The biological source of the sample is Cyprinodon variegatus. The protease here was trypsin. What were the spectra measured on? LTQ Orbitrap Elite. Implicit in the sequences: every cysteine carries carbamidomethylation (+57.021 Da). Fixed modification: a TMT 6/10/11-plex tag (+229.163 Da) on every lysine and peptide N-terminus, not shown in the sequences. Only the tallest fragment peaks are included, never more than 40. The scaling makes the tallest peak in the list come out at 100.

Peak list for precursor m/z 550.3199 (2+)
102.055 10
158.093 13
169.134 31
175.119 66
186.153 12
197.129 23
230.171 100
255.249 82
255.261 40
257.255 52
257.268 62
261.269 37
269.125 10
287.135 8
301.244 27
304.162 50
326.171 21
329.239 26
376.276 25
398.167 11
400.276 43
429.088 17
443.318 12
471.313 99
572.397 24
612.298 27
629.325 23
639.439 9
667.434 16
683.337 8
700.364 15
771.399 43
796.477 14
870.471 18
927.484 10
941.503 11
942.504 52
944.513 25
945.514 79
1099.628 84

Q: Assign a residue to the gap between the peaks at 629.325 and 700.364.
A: The residue matching the gap of 71.039 is alanine (A), residue mass 71.037.

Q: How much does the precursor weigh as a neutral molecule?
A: 1098.625 Da; that is (m/z − 1.00728) times 2.

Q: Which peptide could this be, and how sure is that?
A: VAAPVEER [high, 99%]

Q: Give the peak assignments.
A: y1 (175.119), y2 (304.162), y5 (629.325), y6 (700.364), y7 (771.399), b1 (329.239), b2 (400.276), b3 (471.313), b5 (667.434), b6 (796.477), y1-NH3 (158.093), y2-NH3 (287.135), y5-NH3 (612.298), y6-NH3 (683.337), a1 (301.244), a3 (443.318), a5 (639.439), p (1099.628), int PVE (326.171), imm. E (102.055), intact tag (230.171)